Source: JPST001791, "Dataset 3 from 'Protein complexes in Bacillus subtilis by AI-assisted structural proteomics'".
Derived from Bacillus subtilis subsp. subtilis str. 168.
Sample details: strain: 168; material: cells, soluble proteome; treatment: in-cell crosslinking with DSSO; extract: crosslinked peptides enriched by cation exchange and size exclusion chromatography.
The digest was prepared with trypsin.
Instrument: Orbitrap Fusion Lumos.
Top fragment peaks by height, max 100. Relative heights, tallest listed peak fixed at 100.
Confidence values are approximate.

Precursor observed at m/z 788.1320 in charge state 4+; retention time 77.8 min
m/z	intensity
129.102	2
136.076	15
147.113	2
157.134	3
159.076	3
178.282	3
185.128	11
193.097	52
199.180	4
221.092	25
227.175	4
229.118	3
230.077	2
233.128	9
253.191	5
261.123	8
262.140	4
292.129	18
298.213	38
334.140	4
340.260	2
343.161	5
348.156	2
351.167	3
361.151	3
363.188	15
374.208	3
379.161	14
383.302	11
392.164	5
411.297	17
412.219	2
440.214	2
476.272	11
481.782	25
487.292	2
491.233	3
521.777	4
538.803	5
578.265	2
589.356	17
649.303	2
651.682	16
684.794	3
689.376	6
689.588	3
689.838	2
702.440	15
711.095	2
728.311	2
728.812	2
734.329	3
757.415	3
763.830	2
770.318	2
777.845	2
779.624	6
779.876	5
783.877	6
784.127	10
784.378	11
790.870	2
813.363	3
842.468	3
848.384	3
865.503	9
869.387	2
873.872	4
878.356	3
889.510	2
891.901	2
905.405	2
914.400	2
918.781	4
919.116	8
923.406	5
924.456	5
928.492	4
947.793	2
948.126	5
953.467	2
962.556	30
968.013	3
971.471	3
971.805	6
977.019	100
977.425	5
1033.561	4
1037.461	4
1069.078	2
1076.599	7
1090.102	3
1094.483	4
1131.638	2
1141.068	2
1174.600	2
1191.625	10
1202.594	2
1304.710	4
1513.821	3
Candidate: GYASPYMVTDSDKMEAVLDNPYILITDK, probability 99%
Mods: none
Calculated mass: 3148.4985 Da
Error: +0.1 ppm
Explained intensity: 54%
Cleavages seen: 17 of 27
Observed mass: 3148.499 Da
Order not shown by the fragments: G1-Y2, P5-M7, T9-A16
Fragment ions: 129.10 -> y1-H2O; 136.08 -> Imm-Y; 147.11 -> y1; 159.08 -> int. AS; 193.10 -> a2; 199.18 -> int. IL-CO; 221.09 -> b2; 227.18 -> int. IL; 229.12 -> int. LD; 230.08 -> int. DN; 233.13 -> int. PY-CO; 261.12 -> int. PY; 262.14 -> y2; 292.13 -> b3; 340.26 -> int. ILI; 343.16 -> int. LDN; 348.16 -> int. SPY; 351.17 -> a4; 361.15 -> b4-H2O; 363.19 -> y3; 374.21 -> int. PYI; 379.16 -> b4; 392.16 -> int. PYM; 440.21 -> int. LDNP; 476.27 -> y4; 481.78 -> y8^2+; 487.29 -> int. PYIL; 491.23 -> int. PYMV; 538.80 -> y9^2+; 589.36 -> y5; 702.44 -> y6; 770.32 -> b7; 783.88 -> prec-NH3^4+; 784.13 -> prec-NH3^4+ isotope; 784.38 -> prec-NH3^4+ 2nd isotope; 865.50 -> y7; 869.39 -> b8; 873.87 -> b16^2+; 914.40 -> b17-H2O^2+; 923.41 -> b17^2+; 924.46 -> y24^3+; 953.47 -> y25^3+; 962.56 -> y8; 1037.46 -> b19^2+; 1076.60 -> y9; 1094.48 -> b20^2+; 1141.07 -> y20^2+; 1174.60 -> y10-NH3; 1191.63 -> y10; 1304.71 -> y11